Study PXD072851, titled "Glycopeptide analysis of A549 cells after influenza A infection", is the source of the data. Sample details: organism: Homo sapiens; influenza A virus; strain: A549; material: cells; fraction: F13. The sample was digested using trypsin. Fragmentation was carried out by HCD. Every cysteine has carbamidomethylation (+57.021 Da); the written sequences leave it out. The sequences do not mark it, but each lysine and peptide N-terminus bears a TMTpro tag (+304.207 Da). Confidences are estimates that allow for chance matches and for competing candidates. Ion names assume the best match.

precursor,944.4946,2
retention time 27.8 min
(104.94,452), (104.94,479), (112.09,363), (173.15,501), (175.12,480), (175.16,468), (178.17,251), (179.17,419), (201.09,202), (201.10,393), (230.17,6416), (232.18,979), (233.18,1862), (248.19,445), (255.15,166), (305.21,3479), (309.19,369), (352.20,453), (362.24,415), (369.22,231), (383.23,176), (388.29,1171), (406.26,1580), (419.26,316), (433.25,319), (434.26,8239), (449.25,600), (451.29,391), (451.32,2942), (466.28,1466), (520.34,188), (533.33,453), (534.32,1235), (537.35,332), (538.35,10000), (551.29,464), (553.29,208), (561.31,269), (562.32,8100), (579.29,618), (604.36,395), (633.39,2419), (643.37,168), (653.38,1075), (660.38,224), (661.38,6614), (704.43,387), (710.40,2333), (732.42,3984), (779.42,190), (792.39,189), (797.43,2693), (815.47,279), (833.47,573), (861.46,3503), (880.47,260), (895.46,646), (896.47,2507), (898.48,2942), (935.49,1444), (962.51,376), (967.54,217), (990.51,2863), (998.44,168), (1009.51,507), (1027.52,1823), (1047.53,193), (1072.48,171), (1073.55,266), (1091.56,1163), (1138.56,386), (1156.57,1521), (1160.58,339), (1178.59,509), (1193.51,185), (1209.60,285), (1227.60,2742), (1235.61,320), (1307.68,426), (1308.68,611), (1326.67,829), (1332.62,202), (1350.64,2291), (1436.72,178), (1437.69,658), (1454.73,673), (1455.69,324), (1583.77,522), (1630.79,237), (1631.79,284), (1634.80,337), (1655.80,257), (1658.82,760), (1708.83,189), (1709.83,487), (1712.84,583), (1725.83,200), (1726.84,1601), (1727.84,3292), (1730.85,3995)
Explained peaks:
451.32 y_1
538.35 y_2
653.38 y_3
710.40 y_4
797.43 y_5
898.48 y_6
1027.52 y_7
1156.57 y_8
1227.60 y_9
1326.67 y_10
1454.73 y_11
434.26 b_1
562.32 b_2
661.38 b_3
732.42 b_4
861.46 b_5
990.51 b_6
1091.56 b_7
1178.59 b_8
1235.61 b_9
1350.64 b_10
520.34 y_2-H2O
779.42 y_5-H2O
880.47 y_6-H2O
1009.51 y_7-H2O
1138.56 y_8-H2O
1209.60 y_9-H2O
1436.72 y_11-H2O
643.37 b_3-H2O
1073.55 b_7-H2O
1160.58 b_8-H2O
1332.62 b_10-H2O
406.26 a_1
534.32 a_2
633.39 a_3
704.43 a_4
833.47 a_5
962.51 a_6
935.49 precursor-H2O^2+
201.09 int(AE)
305.21 cleaved tag
Assignment: EQVAEETSGDSK
Reliability: confident
Molecular formula: C66[13C]14H132N16[15N]4O31
Precursor error: +1.5 ppm
Intensity explained: 66%
Backbone bonds with an ion: 11 of 11
From protein: Replication factor C subunit 1 (RFC1, P35251)
Residues: 557-568
Taxon: Homo sapiens
Precursor neutral mass: 1886.975 Da
Stretches of unproven order: none